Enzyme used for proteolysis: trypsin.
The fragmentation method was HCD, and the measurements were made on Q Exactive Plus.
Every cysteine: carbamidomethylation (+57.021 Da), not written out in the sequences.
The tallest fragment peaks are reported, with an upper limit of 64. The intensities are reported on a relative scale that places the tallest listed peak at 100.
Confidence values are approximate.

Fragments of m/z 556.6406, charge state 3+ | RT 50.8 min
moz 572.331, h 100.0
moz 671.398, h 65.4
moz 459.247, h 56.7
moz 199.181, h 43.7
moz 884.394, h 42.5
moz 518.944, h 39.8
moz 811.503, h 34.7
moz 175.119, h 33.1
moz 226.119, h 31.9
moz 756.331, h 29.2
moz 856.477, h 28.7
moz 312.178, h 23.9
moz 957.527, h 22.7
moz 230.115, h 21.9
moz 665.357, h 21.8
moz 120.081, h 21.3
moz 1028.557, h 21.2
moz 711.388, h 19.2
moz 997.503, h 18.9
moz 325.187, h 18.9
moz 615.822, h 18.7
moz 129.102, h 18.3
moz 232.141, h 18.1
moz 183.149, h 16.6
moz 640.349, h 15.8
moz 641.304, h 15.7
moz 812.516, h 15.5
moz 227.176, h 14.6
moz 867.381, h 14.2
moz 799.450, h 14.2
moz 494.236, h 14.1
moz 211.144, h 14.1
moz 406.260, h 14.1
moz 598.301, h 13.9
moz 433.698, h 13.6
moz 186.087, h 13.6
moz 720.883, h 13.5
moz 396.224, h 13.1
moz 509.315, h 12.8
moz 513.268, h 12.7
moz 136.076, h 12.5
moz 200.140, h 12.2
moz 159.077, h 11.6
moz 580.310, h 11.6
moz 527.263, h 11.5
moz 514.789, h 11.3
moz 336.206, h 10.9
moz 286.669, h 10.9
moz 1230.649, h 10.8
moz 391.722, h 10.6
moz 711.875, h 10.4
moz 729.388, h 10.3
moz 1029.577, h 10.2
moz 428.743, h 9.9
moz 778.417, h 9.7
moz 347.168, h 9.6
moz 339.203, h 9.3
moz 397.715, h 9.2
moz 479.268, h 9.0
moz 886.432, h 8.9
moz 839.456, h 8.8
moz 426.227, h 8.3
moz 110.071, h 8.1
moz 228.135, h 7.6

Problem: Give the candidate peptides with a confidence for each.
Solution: LPQVAMATGQVLFHR
Probability correct: 0.99

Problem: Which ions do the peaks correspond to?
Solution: 110.071 is Imm-H | 120.081 is Imm-F | 159.077 is int. TG | 175.119 is y1 | 183.149 is a2 | 186.087 is int. GQ | 200.140 is int. QV-CO | 211.144 is b2 | 226.119 is int. PQ | 228.135 is int. QV | 230.115 is int. ATG | 286.669 is y4²⁺ | 312.178 is y2 | 325.187 is int. PQV | 336.206 is y5²⁺ | 339.203 is b3 | 391.722 is y6-NH3²⁺ | 396.224 is int. PQVA | 428.743 is y7²⁺ | 459.247 is y3 | 479.268 is y8²⁺ | 509.315 is b5 | 514.789 is y9²⁺ | 518.944 is y14³⁺ | 527.263 is int. PQVAM | 572.331 is y4 | 580.310 is y10²⁺ | 598.301 is int. PQVAMA | 615.822 is y11²⁺ | 640.349 is b6 | 665.357 is y12²⁺ | 671.398 is y5 | 711.388 is b7 | 720.883 is y13-NH3²⁺ | 729.388 is y13²⁺ | 799.450 is y6 | 839.456 is y7-NH3 | 856.477 is y7 | 957.527 is y8 | 997.503 is b10 | 1028.557 is y9 | 1230.649 is y11